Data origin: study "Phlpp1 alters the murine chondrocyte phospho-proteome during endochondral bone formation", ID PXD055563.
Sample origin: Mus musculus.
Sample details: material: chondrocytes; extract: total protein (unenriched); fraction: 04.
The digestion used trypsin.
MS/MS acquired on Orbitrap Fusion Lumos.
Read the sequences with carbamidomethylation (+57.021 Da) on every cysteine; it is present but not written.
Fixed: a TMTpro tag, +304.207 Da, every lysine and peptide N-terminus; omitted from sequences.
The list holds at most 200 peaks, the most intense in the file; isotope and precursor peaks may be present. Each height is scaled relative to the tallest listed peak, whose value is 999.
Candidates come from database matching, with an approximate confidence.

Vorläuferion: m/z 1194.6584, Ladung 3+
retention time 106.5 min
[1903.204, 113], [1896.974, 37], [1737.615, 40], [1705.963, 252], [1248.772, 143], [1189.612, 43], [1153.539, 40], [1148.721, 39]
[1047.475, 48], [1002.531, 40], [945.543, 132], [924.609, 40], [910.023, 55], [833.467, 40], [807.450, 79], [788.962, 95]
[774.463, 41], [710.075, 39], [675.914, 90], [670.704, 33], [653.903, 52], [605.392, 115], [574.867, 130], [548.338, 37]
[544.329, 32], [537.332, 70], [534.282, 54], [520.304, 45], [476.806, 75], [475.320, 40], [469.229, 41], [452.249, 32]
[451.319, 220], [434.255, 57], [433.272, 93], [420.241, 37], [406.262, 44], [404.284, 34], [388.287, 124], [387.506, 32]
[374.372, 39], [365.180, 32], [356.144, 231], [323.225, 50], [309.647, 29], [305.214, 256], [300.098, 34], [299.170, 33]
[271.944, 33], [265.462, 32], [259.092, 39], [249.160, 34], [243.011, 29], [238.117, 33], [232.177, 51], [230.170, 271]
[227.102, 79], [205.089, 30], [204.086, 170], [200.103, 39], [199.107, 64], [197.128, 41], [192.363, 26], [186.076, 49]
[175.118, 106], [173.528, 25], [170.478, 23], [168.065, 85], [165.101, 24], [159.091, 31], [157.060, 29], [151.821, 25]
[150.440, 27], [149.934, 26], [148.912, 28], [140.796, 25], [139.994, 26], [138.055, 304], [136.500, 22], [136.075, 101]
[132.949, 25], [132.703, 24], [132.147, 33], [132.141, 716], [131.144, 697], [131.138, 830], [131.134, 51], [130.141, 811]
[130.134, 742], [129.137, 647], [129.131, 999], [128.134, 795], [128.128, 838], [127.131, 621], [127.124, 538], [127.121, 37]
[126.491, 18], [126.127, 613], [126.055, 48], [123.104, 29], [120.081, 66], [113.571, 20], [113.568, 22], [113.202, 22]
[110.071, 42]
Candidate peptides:
1. QSKPVTTPEEIAQVATISANGDKDIG 0.65
Precursor neutral mass: 3580.953 Da
Assigned peaks:
126.127 reporter
127.121 reporter
127.124 reporter
127.131 reporter
128.128 reporter
128.134 reporter
129.131 reporter
129.137 reporter
130.134 reporter
130.141 reporter
131.134 reporter
131.138 reporter
131.144 reporter
132.141 reporter
132.147 reporter
305.214 whole tag
433.272 b(1)
476.806 b(3)++
520.304 b(2)
574.867 b(5)++
675.914 b(7)++
788.962 b(9)++
833.467 y(5)-H2O
910.023 b(11)++
924.609 a(3)
945.543 b(12)++
1148.721 b(5)
1705.963 b(10)